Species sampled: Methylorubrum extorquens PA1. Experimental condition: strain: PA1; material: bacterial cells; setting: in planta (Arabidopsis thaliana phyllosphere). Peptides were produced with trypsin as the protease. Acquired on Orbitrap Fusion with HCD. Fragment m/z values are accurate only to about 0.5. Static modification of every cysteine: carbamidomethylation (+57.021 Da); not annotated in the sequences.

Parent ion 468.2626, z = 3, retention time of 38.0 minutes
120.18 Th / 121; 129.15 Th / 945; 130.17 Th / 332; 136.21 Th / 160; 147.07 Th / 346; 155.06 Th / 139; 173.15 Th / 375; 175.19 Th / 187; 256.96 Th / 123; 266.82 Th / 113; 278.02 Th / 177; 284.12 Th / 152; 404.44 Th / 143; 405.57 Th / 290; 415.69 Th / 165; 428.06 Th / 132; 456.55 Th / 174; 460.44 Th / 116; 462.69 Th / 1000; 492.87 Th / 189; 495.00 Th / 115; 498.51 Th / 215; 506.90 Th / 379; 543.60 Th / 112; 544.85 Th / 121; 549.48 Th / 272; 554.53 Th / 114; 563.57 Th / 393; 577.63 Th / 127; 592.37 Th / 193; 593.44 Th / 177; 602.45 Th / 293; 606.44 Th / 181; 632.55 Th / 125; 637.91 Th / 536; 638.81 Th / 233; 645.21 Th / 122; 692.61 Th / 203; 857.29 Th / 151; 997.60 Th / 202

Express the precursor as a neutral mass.
Take the m/z, subtract 1.00728, multiply what remains by 3, and you get 1401.766 Da.

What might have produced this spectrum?
KAEEVLRDALMK
Confidence in the match: 99%

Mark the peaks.
129.15 -> y1-H2O | 637.91 -> y11++ | 563.57 -> b10++ | 506.90 -> b9++ | 147.07 -> y1 | 602.45 -> y10++ | 278.02 -> y2 | 554.53 -> b10-H2O++